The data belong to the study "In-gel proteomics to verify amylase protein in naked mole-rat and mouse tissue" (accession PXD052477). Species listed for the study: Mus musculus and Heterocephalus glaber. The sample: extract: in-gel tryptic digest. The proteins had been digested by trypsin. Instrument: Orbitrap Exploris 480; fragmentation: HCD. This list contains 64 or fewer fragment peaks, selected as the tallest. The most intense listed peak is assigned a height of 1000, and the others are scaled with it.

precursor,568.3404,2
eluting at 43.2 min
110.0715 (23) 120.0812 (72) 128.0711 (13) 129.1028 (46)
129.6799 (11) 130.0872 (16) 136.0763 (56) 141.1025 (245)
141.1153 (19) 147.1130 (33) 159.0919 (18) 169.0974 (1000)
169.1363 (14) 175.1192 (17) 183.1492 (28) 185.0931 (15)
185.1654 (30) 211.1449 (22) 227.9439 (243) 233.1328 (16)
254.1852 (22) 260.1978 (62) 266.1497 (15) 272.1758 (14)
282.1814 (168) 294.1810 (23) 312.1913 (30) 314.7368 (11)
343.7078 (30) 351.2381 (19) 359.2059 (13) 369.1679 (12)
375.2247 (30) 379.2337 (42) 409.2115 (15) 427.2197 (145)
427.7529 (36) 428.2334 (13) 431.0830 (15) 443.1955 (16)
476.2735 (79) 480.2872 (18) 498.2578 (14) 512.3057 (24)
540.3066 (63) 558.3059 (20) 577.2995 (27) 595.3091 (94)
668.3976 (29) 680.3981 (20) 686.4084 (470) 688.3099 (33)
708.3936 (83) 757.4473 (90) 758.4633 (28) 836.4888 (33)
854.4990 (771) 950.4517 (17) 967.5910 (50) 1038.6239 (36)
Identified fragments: y(1)-H2O 129.1028, y(1)-NH3 130.0872, a(2) 141.1025, y(1) 147.1130, b(2) 169.0974, int IP-CO 183.1492, int IP 211.1449, a(3) 254.1852, y(2) 260.1978, int PAP 266.1497, b(3) 282.1814, int PLT-H2O 294.1810, int PLT 312.1913, y(6)^2 343.7078, a(4) 351.2381, y(3) 375.2247, b(4) 379.2337, int PLTD 427.2197, y(8)^2 427.7529, y(4) 476.2735, int PLTDL 540.3066, int PAPLTD 595.3091, y(6)-H2O 668.3976, y(6) 686.4084, y(7) 757.4473, y(8)-H2O 836.4888, y(8) 854.4990, y(9) 967.5910, y(10) 1038.6239
Assignment: PAIPAPLTDLK (almost certain)
Modified residues: none
Calculated monoisotopic mass: 1134.6649 Da
Error: +1.2 ppm
Intensity explained: 80%
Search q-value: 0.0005
Precursor neutral mass: 1134.666 Da
Residues whose order the peaks leave open: P6-L7